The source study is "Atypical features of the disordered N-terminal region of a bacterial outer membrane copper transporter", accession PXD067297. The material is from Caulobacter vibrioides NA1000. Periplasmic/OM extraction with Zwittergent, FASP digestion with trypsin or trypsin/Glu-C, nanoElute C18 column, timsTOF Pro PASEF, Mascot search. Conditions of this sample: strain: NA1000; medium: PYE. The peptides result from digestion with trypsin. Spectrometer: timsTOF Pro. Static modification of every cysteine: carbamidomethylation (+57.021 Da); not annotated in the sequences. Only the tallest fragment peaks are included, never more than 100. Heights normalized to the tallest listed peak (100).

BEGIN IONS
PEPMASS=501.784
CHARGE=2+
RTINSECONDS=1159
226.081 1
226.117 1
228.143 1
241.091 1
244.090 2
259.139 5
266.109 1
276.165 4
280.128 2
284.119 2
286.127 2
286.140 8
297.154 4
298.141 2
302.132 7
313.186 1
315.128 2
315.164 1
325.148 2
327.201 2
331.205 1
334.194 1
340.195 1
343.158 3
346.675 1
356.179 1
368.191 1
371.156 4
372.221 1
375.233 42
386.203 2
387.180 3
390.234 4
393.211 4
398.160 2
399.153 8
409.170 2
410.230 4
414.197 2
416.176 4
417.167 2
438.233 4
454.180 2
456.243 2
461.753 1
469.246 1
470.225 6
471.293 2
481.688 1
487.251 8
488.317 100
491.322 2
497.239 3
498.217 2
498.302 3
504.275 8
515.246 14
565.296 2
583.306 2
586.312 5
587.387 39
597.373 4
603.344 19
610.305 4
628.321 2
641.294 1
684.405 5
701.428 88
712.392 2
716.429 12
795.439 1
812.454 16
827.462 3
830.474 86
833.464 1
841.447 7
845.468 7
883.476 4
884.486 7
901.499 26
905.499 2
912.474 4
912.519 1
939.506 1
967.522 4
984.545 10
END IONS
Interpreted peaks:
276.165: y2
375.233: y3
488.317: y4
587.387: y5
701.428: y6
830.474: y7
901.499: y8
302.132: b3
416.176: b4
515.246: b5
628.321: b6
259.139: y2-NH3
471.293: y4-NH3
684.405: y6-NH3
812.454: y7-H2O
884.486: y8-NH3
284.119: b3-H2O
398.160: b4-H2O
399.153: b4-NH3
497.239: b5-H2O
498.217: b5-NH3
487.251: a5
226.081: internal-EN-H2O
244.090: internal-EN
315.128: internal-AEN
325.148: internal-ENV-H2O
327.201: internal-NVI
343.158: internal-ENV
414.197: internal-AENV
456.243: internal-ENVI
Likeliest peptide: TAENVIVTR, probability 99%
Mods: none
Calculated monoisotopic mass: 1001.5506 Da
Cleavages seen: 7 of 8
Organism: Caulobacter vibrioides
Observed mass: 1001.553 Da
Residues the ladder does not order: T8-R9
Probably co-isolated: VGEIVNGSVK (2+, m/z 501.28): b3 286.140, y4 390.234, y5 504.275, y6 603.344, y7 716.429, y8 845.468